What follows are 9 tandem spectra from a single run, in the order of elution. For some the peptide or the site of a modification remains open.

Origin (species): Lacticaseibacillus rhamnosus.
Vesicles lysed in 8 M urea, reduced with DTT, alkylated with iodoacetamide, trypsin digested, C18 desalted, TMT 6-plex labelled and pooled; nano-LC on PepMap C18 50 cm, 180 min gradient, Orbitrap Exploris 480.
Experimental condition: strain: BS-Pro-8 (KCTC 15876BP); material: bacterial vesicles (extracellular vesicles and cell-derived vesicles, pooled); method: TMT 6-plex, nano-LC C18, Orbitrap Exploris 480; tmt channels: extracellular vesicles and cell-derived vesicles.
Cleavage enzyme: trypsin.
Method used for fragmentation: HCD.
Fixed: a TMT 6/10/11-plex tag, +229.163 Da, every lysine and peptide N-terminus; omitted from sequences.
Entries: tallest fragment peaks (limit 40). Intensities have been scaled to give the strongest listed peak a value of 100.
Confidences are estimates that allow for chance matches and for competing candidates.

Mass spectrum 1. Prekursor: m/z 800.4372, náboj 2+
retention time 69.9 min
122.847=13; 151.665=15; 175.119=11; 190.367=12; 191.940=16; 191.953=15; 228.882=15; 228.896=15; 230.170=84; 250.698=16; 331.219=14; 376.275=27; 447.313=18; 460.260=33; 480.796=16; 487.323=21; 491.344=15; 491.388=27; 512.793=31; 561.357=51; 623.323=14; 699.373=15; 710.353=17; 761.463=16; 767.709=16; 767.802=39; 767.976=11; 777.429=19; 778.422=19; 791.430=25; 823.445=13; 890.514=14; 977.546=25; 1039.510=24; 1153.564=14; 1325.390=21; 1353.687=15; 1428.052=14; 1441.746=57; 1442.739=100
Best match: TQ[+0.9840]YSLTDNAK (0.99)
Order not shown by the fragments: T6-D7
Identified fragments: 230.170 whole tag; 331.219 b1; 376.275 y1; 447.313 y2; 460.260 b2; 561.357 y3; 623.323 b3; 710.353 b4; 777.429 y5; 791.430 precursor-H2O 2+; 823.445 b5; 890.514 y6; 977.546 y7; 1039.510 b7; 1153.564 b8

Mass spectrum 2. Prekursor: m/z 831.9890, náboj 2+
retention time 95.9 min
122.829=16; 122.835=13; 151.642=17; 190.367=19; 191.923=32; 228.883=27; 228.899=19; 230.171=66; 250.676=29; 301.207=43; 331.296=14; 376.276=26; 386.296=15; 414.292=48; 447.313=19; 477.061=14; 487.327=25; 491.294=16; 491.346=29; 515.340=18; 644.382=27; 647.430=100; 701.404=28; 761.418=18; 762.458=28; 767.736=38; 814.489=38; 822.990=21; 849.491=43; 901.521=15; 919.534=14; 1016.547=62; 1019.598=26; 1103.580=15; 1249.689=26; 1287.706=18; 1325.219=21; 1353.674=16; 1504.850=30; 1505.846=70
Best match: AITEGISN[+0.9840]SLAK (0.99)
Order not shown by the fragments: none
Identified fragments: 230.171 whole tag; 301.207 b1; 376.276 y1; 386.296 a2; 414.292 b2; 447.313 y2; 515.340 b3; 644.382 b4; 647.430 y4; 701.404 b5; 762.458 y5; 814.489 b6; 822.990 precursor-H2O 2+; 849.491 y6; 901.521 b7; 1016.547 b8; 1019.598 y8; 1103.580 b9; 1249.689 y10; 1287.706 b11

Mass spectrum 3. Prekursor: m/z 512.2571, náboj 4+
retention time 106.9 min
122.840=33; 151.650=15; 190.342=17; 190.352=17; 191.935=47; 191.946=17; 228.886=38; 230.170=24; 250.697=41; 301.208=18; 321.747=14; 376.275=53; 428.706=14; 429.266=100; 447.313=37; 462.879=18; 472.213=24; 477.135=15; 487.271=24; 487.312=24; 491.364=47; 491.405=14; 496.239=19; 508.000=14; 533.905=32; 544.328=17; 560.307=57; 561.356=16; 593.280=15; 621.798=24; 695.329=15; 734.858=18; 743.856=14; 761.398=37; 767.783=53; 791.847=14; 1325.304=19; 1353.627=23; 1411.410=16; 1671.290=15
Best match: AQMPFGSIEGEANAK + a calcium ion in place of two protons (+37.947 Da) (site open) (0.90)
Identified fragments: 230.170 whole tag; 301.208 b1; 376.275 y1; 428.706 y6 2+; 429.266 b2; 447.313 y2; 508.000 precursor-NH3 4+; 544.328 y3-NH3; 560.307 b3; 561.356 y3; 593.280 y9 2+; 621.798 y10 2+; 695.329 y11 2+; 734.858 y12-H2O 2+; 743.856 y12 2+

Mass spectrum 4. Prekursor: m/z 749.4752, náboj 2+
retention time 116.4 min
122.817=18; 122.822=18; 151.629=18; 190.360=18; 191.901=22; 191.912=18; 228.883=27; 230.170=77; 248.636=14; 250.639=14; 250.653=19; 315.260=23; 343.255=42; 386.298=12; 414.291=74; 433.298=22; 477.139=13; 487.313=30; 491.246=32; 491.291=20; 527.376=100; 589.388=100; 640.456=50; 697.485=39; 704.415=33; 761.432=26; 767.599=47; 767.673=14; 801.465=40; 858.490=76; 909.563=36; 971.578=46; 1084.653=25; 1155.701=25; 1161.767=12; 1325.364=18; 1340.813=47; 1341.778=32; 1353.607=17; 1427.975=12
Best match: IAIIGPN[+0.9840]GVGK (0.99)
Order not shown by the fragments: G8-V9, G10-K11
Identified fragments: 230.170 whole tag; 315.260 a1; 343.255 b1; 386.298 a2; 414.291 b2; 433.298 y2; 527.376 b3; 589.388 y4; 640.456 b4; 697.485 b5; 704.415 y5; 801.465 y6; 858.490 y7; 909.563 b7; 971.578 y8; 1084.653 y9; 1155.701 y10

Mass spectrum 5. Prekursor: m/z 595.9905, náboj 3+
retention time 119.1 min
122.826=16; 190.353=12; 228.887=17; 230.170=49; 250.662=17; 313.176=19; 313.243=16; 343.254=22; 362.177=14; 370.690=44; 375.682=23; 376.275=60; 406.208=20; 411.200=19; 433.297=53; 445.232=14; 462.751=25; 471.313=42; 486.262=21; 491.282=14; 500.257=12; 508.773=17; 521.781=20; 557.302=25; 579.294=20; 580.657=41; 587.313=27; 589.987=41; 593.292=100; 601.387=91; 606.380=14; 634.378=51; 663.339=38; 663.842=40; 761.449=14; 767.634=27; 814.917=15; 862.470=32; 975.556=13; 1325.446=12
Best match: IQYPMLADPAGK plus an aluminium ion in place of three protons (+23.958 Da), site not determined (0.90)
Identified fragments: 230.170 whole tag; 343.254 b1; 362.177 y5-NH3 2+; 370.690 y5 2+; 376.275 y1; 406.208 y6 2+; 433.297 y2; 462.751 y7 2+; 471.313 b2; 589.987 precursor-H2O 3+; 601.387 y4; 606.380 a3; 634.378 b3; 862.470 b5; 975.556 b6

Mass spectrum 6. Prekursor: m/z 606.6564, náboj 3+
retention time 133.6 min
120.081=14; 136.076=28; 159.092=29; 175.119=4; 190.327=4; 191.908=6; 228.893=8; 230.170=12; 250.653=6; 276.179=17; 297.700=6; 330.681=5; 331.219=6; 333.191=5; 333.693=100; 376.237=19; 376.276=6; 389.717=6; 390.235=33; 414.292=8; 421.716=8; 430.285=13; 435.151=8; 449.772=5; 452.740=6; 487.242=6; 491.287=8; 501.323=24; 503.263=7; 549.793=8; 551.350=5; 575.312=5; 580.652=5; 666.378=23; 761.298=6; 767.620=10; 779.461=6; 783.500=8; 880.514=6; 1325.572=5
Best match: AIHDLFGDDVLVSST (0.60); alternatively something else (0.40)
Identified fragments: 120.081 F immonium; 230.170 whole tag; 276.179 b3 2+; 333.693 b4 2+; 390.235 b5 2+; 414.292 b2; 435.151 internal FGDD; 549.793 b8 2+; 551.350 b3; 666.378 b4; 779.461 b5

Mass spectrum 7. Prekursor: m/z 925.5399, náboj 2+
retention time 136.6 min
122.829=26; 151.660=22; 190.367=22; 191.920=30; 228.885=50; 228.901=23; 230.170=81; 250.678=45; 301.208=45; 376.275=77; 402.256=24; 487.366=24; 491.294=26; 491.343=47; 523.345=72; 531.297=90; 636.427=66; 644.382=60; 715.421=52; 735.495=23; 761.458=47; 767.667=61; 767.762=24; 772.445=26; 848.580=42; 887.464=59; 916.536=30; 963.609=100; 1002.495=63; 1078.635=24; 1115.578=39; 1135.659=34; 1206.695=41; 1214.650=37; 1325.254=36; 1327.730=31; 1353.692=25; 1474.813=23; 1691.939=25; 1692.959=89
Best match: ATELAGN[+0.9840]DIVLFK (0.99)
Order not shown by the fragments: none
Identified fragments: 230.170 whole tag; 301.208 b1; 376.275 y1; 402.256 b2; 523.345 y2; 531.297 b3; 636.427 y3; 644.382 b4; 715.421 b5; 735.495 y4; 772.445 b6; 848.580 y5; 887.464 b7; 916.536 precursor-H2O 2+; 963.609 y6; 1002.495 b8; 1078.635 y7; 1115.578 b9; 1135.659 y8; 1206.695 y9; 1214.650 b10; 1327.730 b11; 1474.813 b12

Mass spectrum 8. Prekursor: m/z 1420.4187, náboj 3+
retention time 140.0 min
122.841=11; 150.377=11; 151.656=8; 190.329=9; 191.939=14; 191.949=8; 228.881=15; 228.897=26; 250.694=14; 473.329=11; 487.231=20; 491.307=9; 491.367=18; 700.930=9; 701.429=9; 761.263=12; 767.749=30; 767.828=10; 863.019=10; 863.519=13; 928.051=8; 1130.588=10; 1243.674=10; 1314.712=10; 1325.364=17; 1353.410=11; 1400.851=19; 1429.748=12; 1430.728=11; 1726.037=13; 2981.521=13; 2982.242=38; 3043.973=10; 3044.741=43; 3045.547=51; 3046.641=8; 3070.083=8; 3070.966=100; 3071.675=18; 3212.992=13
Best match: QTNLTDDLLADPFSTATDANAEPNIPEATTAKPK as its M+1 isotope (0.40); alternatively QTNLTDDLLADPFSTATDANAEPN[+0.9840]IPEATTAKPK (0.20); alternatively something else (0.40)
Identified fragments (top candidate): 473.329 y2; 700.930 y9 2+; 701.429 y9 2+ iso1; 863.019 y12 2+; 863.519 y12 2+ iso1; 1130.588 b8; 1243.674 b9; 1314.712 b10; 1400.851 y9; 1429.748 b11

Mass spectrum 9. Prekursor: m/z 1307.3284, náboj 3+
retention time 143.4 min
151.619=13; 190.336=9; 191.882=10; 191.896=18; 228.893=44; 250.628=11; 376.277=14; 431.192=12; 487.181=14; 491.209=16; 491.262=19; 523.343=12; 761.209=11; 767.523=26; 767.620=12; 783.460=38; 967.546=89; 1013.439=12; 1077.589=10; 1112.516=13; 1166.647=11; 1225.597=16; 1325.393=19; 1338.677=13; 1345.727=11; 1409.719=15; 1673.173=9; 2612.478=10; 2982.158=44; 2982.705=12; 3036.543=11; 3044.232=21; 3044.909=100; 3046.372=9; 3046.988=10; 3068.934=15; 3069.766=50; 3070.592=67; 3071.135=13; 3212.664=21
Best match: SFGDTEM[+15.9949]VLLAGEQANQSPFADAQAQPSPYFK as its M+1 isotope (0.80); alternatively SFGDTEM[+15.9949]VLLAGEQAN[+0.9840]QSPFADAQAQPSPYFK (0.05); alternatively something else (0.15)
Identified fragments (top candidate): 376.277 y1; 431.192 internal PFAD; 523.343 y2; 783.460 y4; 967.546 y6; 1013.439 b7; 1077.589 y7-H2O; 1112.516 b8; 1166.647 y8; 1225.597 b9; 1338.677 b10; 1345.727 b11-CH4SO; 1409.719 b11; 3036.543 y26-NH3